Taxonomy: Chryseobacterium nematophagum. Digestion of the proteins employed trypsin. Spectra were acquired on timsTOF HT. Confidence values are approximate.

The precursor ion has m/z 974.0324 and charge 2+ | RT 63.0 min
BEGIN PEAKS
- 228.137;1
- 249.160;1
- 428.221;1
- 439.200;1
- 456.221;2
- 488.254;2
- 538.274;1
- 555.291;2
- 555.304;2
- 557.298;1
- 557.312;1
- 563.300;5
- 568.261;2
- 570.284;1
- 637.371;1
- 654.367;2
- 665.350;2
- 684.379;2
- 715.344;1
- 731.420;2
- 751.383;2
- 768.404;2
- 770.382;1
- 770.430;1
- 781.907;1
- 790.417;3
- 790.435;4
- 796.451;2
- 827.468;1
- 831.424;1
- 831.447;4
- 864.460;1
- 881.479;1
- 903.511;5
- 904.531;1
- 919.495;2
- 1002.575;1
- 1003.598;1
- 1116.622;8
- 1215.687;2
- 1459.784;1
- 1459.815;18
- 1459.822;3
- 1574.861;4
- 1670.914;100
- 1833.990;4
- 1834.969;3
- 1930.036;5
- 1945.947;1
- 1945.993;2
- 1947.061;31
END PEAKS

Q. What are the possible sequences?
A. LYPNPFVNVINITDISK (secure, 99%)

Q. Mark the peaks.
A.
- 563.300: y5
- 790.435: y7
- 903.511: y8
- 1002.575: y9
- 1116.622: y10
- 1215.687: y11
- 1459.815: y13
- 1670.914: y15
- 1833.990: y16
- 488.254: b4
- 831.447: b7
- 715.344: b6-NH3
- 249.160: a2
- 1947.061: precursor
- 456.221: internal PNPF
- 555.291: internal PNPFV
- 557.312: internal PFVNV

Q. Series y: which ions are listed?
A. y5, y7, y8, y9, y10, y11, y13, y15 and y16.

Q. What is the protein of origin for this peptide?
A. T9SS C-terminal target domain-containing protein (D1632_13480, A0A3M7L7M7), residues 844 to 860.

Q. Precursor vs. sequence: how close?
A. The error is -0.5 ppm, given a calculated m/z of 974.0329.